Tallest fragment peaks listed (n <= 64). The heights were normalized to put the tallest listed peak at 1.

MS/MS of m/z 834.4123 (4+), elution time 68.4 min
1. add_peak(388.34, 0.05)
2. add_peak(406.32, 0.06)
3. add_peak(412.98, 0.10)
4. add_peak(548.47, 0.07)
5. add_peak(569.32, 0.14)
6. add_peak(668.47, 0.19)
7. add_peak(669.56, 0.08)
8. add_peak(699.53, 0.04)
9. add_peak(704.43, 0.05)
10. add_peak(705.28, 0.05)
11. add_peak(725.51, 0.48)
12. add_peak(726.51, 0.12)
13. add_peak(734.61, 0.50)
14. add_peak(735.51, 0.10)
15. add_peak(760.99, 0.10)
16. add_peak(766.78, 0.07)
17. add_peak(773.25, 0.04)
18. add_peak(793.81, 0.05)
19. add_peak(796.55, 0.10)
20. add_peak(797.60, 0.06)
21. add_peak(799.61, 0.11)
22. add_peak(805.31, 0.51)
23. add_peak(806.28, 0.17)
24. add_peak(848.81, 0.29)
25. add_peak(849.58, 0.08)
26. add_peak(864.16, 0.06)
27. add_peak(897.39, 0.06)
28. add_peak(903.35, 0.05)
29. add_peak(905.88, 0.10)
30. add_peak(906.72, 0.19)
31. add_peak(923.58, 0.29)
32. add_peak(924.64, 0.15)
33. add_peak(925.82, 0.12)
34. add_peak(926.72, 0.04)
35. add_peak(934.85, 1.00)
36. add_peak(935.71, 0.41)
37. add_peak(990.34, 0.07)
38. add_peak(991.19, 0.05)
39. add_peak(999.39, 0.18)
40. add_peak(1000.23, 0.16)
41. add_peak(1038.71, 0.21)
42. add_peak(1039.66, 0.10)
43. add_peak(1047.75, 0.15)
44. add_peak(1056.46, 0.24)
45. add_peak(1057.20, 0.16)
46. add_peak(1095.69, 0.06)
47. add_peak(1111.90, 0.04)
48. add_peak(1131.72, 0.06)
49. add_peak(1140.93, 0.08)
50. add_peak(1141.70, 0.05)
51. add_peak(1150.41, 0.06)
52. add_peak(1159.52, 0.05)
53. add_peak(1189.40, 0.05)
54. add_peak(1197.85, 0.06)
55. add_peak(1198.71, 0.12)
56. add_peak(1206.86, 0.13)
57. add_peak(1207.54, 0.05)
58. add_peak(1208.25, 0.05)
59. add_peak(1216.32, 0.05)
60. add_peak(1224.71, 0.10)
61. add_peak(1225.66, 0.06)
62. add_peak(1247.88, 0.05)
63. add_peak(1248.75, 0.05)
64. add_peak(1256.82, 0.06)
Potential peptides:
1) [iTRAQ8plex]-TYVGVVDGENEGDSPQLM[Oxidation]AIM[Oxidation]NHVLGPR (90%)
Molecular formula: C135[13C]7H228N39[15N]O48S2 | Calculated monoisotopic mass: 3333.6276 Da | Precursor error: -2.3 ppm | Share of listed intensity explained: 62% | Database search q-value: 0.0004 | Measured neutral mass: 3333.620 Da | Residues the ladder does not order: P15-I20, M21-R28
Explained peaks: 406.32 is b1, 412.98 is b5^2, 569.32 is b2, 668.47 is b3, 669.56 is b3 13C, 725.51 is b4, 726.51 is b4 13C, 734.61 is b11^2, 796.55 is a5 or y14-NH3^2, 805.31 is y14^2, 848.81 is y15^2, 864.16 is b14^2, 905.88 is y16^2, 923.58 is b6, 924.64 is b6 13C, 934.85 is y17^2, 999.39 is y18^2, 1038.71 is b7, 1039.66 is b7 13C, 1056.46 is y19^2, 1095.69 is b8, 1198.71 is b20^2, 1206.86 is y22^2, 1224.71 is b9, 1225.66 is b9 13C

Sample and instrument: The sample is from Rattus rattus. Sample conditions: material: INS-1E insulinoma cells; strain: INS-1E. Protein cleavage by trypsin. Instrument used: LTQ Orbitrap Velos. Fragmentation used: CID. Fragment masses are of low resolution, good to about 0.5 m/z.